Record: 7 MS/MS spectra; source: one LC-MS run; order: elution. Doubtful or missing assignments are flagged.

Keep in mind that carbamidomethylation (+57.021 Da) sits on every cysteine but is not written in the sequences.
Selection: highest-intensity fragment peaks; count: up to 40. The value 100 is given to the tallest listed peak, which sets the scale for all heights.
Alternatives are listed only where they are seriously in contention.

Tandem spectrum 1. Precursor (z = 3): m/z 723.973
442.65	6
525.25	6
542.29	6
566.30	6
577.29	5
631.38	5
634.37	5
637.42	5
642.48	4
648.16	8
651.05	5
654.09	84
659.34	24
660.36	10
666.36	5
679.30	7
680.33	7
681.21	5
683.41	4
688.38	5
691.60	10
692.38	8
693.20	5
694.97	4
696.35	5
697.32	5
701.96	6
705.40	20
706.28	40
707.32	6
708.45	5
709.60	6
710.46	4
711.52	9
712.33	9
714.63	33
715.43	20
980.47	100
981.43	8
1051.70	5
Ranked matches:
#1 PLPCEELCDGDASCPQGHK (prob. 60%)
Peak identities: 566.30 = y5+; 648.16 = y17-H2O+++; 654.09 = y17+++; 666.36 = y12++; 679.30 = b12++; 691.60 = y18+++; 980.47 = y17++

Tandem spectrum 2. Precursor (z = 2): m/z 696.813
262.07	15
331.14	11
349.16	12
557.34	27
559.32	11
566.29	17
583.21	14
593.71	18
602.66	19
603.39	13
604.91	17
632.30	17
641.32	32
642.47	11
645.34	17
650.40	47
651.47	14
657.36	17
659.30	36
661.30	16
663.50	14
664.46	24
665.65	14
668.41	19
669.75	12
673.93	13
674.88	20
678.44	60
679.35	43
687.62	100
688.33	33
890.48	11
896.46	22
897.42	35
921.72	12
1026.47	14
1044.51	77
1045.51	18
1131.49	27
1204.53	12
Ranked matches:
#1 CTSPGGSYGHLSIG (prob. 99%)
Termini: one end was not made by the enzyme
Peak identities: 262.07 = b2+; 331.14 = b3-H2O+; 349.16 = b3+; 559.32 = b11++; 566.29 = y12++ or y6-NH3+; 583.21 = y6+; 659.30 = b13++; 687.62 = precursor-H2O++; 890.48 = y9+; 1026.47 = y11-H2O+; 1044.51 = y11+; 1045.51 = y11+ 13C; 1131.49 = y12+; 1204.53 = b12+

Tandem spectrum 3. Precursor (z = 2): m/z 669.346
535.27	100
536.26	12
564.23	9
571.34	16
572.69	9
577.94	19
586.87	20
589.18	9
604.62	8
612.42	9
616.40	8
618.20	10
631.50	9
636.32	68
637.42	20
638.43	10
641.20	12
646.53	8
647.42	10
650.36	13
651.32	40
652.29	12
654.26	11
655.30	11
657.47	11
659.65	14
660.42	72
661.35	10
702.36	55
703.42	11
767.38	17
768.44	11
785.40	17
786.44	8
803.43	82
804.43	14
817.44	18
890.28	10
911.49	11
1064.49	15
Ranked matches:
#1 LKESLMTPGSGAF (prob. 90%)
Termini: one end was not made by the enzyme
Peak identities: 535.27 = y6+; 536.26 = y6+ 13C; 571.34 = b5+; 636.32 = y7+; 637.42 = y7+ 13C; 660.42 = precursor-H2O++; 702.36 = b6+; 703.42 = b6+ 13C; 767.38 = y8+; 768.44 = y8+ 13C; 785.40 = b7-H2O+; 803.43 = b7+; 804.43 = b7+ 13C

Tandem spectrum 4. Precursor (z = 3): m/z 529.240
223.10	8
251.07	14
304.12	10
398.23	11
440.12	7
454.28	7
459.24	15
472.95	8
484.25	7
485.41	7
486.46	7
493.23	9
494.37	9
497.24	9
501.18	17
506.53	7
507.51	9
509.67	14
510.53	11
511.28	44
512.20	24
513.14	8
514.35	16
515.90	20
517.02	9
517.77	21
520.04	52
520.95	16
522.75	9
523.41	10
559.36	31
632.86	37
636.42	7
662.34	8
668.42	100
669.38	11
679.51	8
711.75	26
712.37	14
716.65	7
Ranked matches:
#1 YSAFSLGYEFHAGH (prob. 90%)
Termini: one end was not made by the enzyme
Peak identities: 223.10 = a2+; 251.07 = b2+; 304.12 = b3-H2O+; 459.24 = y8++; 509.67 = b9++; 515.90 = y9++; 523.41 = precursor-H2O+++; 559.36 = y10++; 632.86 = y11++; 668.42 = y12++; 711.75 = y13++

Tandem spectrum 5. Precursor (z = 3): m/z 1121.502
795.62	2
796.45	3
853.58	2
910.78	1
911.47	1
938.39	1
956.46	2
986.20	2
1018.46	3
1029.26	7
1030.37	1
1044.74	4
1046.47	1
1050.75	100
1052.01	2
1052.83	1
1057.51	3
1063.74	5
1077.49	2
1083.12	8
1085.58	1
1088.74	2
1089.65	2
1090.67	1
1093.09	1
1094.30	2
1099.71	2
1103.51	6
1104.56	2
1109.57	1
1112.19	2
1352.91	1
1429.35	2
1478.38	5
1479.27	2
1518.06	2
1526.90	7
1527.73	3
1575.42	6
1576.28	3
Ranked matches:
#1 DPPPPGTQGVVYFADDDNTYSRELFEEM(+15.99)R via the M+1 peak (prob. 60%)
#2 DPPPPGTQ(+0.98)GVVYFADDDNTYSRELFEEM(+15.99)R (prob. 15%)
Peak identities for the leading candidate: 1050.75 = y27+++; 1077.49 = y17++; 1083.12 = y28+++; 1478.38 = y25++; 1526.90 = y26++; 1575.42 = y27++

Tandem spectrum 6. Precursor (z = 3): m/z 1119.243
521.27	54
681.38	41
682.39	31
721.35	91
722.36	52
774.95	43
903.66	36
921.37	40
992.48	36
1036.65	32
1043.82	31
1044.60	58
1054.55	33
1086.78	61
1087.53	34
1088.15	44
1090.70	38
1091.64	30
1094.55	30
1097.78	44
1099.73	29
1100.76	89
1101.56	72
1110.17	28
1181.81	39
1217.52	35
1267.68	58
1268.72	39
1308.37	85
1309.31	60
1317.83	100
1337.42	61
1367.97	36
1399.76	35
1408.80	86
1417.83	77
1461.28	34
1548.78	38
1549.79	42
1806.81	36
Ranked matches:
#1 HAPYLVPIELWDWGQPALSSTATVTVSVCR via the M+2 peak (prob. 45%)
#2 HAPYLVPIELWDWGQ(+0.98)PALSSTATVTVSVCR via the M+1 peak (prob. 45%)
The 1 Da shift has two readings: isotope or deamidation.
Peak identities for the leading candidate: 521.27 = y4+; 681.38 = b6+; 721.35 = y6+; 722.36 = y6+ 13C; 774.95 = y15++; 903.66 = b15++; 921.37 = y8+; 992.48 = y9+; 1181.81 = b21++; 1217.52 = b22++; 1267.68 = y12+; 1268.72 = y12+ 13C; 1337.42 = y24++; 1367.97 = b25++; 1548.78 = y15+; 1549.79 = y15+ 13C

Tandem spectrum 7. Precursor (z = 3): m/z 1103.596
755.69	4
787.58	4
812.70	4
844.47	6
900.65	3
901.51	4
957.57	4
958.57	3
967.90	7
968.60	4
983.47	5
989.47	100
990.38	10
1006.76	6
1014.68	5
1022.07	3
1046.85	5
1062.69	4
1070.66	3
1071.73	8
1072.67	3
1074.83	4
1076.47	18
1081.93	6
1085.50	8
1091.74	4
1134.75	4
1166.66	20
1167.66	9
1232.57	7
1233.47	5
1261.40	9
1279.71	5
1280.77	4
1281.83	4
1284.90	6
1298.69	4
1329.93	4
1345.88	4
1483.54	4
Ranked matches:
#1 QVDPPLHGPPNDFLIFQIIPLHSLSIM(+15.99)PR via the M+1 peak (prob. 90%)
Peak identities: 787.58 = b7+; 844.47 = b8+; 989.47 = y26+++; 1071.73 = b19++; 1166.66 = y10+; 1167.66 = y10+ 13C; 1261.40 = y22++; 1279.71 = y11+; 1280.77 = y11+ 13C; 1329.93 = y23++; 1483.54 = y26++

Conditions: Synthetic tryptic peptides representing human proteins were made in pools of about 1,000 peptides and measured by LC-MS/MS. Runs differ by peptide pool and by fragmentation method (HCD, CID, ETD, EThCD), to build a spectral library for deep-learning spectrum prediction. Sample details: run type: standard; material: synthetic tryptic peptide pool. Note that the data were acquired on Orbitrap Fusion ETD with CID fragmentation. Fragments were measured at unit resolution, so match them within 0.5 m/z. The sample consists of synthetic peptides.